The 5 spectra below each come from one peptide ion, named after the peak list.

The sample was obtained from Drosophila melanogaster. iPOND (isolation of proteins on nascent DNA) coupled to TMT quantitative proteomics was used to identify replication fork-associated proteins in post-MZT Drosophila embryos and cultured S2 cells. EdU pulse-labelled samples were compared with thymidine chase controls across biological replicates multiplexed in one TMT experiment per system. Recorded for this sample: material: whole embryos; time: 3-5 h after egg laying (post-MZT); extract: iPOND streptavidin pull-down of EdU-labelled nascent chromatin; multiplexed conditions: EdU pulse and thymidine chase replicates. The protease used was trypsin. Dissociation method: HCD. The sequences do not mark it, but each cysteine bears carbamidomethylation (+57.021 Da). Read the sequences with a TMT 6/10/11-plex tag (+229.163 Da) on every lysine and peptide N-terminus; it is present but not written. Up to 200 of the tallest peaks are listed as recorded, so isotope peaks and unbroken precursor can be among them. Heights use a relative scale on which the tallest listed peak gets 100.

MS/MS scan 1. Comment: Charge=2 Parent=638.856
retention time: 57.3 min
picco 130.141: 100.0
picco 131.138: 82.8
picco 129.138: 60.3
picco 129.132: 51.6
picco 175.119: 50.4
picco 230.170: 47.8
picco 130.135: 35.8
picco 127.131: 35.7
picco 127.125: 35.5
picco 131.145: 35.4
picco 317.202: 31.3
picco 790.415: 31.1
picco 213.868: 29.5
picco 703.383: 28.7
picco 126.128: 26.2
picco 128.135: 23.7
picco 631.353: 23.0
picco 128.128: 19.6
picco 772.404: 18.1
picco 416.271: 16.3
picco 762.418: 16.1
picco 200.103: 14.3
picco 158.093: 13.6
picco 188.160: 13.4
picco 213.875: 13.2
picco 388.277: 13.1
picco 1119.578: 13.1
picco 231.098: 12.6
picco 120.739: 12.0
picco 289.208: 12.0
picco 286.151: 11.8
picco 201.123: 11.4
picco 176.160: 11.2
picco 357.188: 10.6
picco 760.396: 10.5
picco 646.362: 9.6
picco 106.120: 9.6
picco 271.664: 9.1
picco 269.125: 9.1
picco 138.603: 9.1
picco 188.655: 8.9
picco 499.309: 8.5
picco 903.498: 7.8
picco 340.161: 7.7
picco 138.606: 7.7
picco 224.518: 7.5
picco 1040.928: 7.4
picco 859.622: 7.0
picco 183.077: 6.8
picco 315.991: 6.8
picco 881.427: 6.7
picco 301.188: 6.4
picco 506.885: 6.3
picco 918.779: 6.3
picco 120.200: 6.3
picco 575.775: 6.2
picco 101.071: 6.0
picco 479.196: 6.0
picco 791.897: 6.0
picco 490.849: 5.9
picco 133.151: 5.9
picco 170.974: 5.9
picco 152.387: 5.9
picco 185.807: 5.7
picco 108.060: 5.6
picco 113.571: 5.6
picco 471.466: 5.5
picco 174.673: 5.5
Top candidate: SVTEGSLAQR
P(correct): 99%
Mods: only the fixed ones; Protein match: Hyrax (hyx, Q9VHI1)
Explained peaks: 175.119 = y1 | 631.353 = y6 | 760.396 = y7 | 317.202 = b1 | 416.271 = b2 | 646.362 = b4 | 703.383 = b5 | 790.415 = b6 | 903.498 = b7 | 158.093 = y1-NH3 | 286.151 = y2-NH3 | 357.188 = y3-NH3 | 499.309 = b3-H2O | 772.404 = b6-H2O | 289.208 = a1 | 388.277 = a2 | 762.418 = a6 | 200.103 = int. AQ | 201.123 = int. VT | 231.098 = int. TE | 101.071 = imm Q | 230.170 = tag ion | 126.128 = tag reporter | 127.125 = tag reporter | 127.131 = tag reporter | 128.128 = tag reporter | 128.135 = tag reporter | 129.132 = tag reporter | 129.138 = tag reporter | 130.135 = tag reporter | 130.141 = tag reporter | 131.138 = tag reporter | 131.145 = tag reporter

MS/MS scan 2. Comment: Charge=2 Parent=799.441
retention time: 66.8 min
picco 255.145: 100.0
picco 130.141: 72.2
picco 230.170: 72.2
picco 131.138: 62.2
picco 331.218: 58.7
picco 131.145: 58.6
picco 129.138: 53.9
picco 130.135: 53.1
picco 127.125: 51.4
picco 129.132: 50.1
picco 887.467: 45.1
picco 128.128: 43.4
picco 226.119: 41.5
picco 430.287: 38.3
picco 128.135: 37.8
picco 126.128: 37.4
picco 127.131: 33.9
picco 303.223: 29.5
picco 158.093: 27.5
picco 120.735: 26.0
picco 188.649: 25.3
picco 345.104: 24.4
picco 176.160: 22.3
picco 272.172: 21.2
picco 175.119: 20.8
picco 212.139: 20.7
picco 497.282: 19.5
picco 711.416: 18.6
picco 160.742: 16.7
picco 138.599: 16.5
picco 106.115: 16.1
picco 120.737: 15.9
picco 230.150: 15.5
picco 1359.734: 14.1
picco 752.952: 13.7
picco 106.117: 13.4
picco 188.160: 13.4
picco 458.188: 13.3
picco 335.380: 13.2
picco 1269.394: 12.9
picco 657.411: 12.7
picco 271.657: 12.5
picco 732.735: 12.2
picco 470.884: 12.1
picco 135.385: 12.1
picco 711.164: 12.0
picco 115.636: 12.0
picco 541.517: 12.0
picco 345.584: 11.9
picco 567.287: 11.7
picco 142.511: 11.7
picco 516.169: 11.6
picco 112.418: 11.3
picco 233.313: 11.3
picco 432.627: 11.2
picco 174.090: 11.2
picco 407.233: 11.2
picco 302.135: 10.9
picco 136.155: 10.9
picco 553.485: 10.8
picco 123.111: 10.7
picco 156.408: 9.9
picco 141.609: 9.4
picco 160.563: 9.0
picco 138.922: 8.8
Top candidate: TVINDDLTPQPR
P(correct): 99%
Mods: only the fixed ones; Protein match: Nucleosomal histone kinase 1 (ball, Q7KRY6)
Explained peaks: 175.119 = y1 | 272.172 = y2 | 497.282 = y4 | 711.416 = y6 | 331.218 = b1 | 430.287 = b2 | 657.411 = b4 | 887.467 = b6 | 158.093 = y1-NH3 | 255.145 = y2-NH3 | 303.223 = a1 | 345.104 = int. NDD | 458.188 = int. INDD | 230.170 = tag ion | 126.128 = tag reporter | 127.125 = tag reporter | 127.131 = tag reporter | 128.128 = tag reporter | 128.135 = tag reporter | 129.132 = tag reporter | 129.138 = tag reporter | 130.135 = tag reporter | 130.141 = tag reporter | 131.138 = tag reporter | 131.145 = tag reporter

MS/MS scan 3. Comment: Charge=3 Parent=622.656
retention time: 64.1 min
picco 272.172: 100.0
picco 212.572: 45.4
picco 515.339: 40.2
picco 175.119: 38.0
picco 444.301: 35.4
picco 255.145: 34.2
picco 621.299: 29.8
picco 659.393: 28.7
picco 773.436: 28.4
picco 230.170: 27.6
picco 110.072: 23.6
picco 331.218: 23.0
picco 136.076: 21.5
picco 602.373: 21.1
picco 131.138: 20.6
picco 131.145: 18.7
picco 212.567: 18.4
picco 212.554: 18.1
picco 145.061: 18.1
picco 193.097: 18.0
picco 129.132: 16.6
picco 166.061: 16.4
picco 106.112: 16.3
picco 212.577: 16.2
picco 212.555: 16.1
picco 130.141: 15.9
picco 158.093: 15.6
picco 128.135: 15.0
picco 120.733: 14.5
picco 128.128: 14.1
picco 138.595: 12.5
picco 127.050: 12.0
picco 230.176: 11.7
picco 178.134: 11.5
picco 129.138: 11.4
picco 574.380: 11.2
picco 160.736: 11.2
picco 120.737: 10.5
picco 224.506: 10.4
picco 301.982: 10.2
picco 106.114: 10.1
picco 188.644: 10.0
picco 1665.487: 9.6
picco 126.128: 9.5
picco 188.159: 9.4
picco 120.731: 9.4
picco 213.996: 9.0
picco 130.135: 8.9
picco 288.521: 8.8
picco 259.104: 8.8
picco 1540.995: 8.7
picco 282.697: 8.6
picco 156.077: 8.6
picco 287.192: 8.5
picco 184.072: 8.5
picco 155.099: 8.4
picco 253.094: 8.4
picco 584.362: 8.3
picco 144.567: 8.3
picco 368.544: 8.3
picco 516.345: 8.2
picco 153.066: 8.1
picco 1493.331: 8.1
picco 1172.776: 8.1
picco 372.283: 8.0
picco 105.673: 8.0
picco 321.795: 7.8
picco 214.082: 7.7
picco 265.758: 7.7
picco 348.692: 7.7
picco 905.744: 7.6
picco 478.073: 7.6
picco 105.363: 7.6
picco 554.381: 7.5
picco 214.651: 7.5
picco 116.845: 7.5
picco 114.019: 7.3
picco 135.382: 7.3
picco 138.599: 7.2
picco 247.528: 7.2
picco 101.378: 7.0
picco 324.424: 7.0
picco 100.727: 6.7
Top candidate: TLASGNAGSGSLGYEPR
P(correct): 99%
Mods: only the fixed ones; Protein match: Otefin (Ote, P20240)
Explained peaks: 175.119 = y1 | 272.172 = y2 | 331.218 = b1 | 444.301 = b2 | 515.339 = b3 | 602.373 = b4 | 659.393 = b5 | 773.436 = b6 | 158.093 = y1-NH3 | 255.145 = y2-NH3 | 584.362 = b4-H2O | 574.380 = a4 | 259.104 = int. SGN | 136.076 = imm Y | 230.170 = tag ion | 126.128 = tag reporter | 128.128 = tag reporter | 128.135 = tag reporter | 129.132 = tag reporter | 129.138 = tag reporter | 130.135 = tag reporter | 130.141 = tag reporter | 131.138 = tag reporter | 131.145 = tag reporter | 516.345 = b3 13C

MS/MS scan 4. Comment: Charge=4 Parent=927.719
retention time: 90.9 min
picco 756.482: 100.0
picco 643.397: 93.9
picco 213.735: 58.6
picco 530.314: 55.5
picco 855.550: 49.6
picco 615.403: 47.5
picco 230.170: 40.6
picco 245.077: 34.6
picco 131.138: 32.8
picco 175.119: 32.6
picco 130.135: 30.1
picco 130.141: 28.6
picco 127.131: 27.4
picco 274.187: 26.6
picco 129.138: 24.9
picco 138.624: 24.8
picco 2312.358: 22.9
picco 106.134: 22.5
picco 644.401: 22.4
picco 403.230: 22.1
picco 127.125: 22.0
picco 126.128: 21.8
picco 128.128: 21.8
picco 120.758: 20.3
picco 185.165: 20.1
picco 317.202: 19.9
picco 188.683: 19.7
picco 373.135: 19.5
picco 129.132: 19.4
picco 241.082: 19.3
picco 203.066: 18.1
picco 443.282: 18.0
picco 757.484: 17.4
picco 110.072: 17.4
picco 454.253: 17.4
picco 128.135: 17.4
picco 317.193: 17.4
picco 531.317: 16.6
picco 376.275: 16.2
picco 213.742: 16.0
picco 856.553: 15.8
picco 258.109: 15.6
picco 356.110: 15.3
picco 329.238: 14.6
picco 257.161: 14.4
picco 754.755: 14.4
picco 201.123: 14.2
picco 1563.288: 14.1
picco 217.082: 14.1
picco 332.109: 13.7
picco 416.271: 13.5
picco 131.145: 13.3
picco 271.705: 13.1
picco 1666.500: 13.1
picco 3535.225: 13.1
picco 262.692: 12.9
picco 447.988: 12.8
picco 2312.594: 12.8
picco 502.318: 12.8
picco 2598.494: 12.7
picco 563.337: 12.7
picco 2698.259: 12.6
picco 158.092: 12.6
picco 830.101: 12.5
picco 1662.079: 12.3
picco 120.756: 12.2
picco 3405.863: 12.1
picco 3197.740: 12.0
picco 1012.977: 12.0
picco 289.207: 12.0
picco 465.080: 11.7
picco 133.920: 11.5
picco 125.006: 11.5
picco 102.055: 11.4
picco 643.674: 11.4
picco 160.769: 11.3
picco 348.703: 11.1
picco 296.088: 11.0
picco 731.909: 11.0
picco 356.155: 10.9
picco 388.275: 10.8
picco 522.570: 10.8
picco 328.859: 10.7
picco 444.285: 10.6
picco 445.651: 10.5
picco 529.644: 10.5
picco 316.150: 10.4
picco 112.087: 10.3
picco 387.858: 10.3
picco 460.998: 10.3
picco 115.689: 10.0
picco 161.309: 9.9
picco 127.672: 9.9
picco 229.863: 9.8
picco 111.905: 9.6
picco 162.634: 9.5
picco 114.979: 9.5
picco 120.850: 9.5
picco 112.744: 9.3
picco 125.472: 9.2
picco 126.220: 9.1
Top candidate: VNSLIVLESDEEEDEQLVQAADLVEQEHAAR
P(correct): 90%
Mods: only the fixed ones; Protein match: Otefin (Ote, P20240)
Explained peaks: 175.119 = y1 | 317.193 = y3 | 454.253 = y4 | 329.238 = b1 | 443.282 = b2 | 530.314 = b3 | 643.397 = b4 | 756.482 = b5 | 855.550 = b6 | 158.092 = y1-NH3 | 502.318 = a3 | 615.403 = a4 | 258.109 = int. AAD | 332.109 = int. ESD | 373.135 = int. DEQ | 102.055 = imm E | 110.072 = imm H | 112.087 = imm R-NH3 | 230.170 = tag ion | 126.128 = tag reporter | 127.125 = tag reporter | 127.131 = tag reporter | 128.128 = tag reporter | 128.135 = tag reporter | 129.132 = tag reporter | 129.138 = tag reporter | 130.135 = tag reporter | 130.141 = tag reporter | 131.138 = tag reporter | 131.145 = tag reporter | 444.285 = b2 13C | 531.317 = b3 13C | 644.401 = b4 13C | 757.484 = b5 13C | 856.553 = b6 13C

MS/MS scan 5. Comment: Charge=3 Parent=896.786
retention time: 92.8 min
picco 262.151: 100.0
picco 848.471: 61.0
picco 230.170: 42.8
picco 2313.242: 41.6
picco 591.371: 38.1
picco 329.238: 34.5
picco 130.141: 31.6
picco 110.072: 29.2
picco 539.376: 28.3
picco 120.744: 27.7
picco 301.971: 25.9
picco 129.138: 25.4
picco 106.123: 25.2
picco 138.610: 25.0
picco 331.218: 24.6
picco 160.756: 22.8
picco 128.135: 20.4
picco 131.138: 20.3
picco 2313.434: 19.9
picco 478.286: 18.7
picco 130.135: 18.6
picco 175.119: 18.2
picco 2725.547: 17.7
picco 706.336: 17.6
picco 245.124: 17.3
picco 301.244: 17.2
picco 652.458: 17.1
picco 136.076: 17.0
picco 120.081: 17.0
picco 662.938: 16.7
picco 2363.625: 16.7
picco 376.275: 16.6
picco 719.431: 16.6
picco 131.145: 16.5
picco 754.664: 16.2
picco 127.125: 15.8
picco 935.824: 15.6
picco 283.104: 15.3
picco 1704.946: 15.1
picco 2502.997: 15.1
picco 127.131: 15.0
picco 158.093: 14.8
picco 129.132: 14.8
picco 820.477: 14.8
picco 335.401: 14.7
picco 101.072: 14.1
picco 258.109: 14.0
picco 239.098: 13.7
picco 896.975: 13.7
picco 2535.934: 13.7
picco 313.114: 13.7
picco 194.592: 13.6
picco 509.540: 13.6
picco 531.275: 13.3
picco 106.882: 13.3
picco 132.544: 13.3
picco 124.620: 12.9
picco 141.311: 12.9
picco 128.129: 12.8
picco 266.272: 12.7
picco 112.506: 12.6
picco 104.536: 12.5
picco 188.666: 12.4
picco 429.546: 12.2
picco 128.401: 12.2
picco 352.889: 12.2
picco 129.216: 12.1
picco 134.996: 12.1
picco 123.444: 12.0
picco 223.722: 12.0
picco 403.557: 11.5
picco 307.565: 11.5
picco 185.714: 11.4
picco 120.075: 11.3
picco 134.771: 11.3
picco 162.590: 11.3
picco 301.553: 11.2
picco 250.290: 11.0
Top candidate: TFLQEIIQENIDGHDSIEDSR
P(correct): 90%
Mods: only the fixed ones; Protein match: LD29573p (Rexo5, Q9VRX7)
Explained peaks: 175.119 = y1 | 262.151 = y2 | 706.336 = y6 | 331.218 = b1 | 478.286 = b2 | 591.371 = b3 | 719.431 = b4 | 848.471 = b5 | 158.093 = y1-NH3 | 245.124 = y2-NH3 | 820.477 = a5 | 101.072 = imm Q | 110.072 = imm H | 120.081 = imm F | 230.170 = tag ion | 127.125 = tag reporter | 127.131 = tag reporter | 128.129 = tag reporter | 128.135 = tag reporter | 129.132 = tag reporter | 129.138 = tag reporter | 130.135 = tag reporter | 130.141 = tag reporter | 131.138 = tag reporter | 131.145 = tag reporter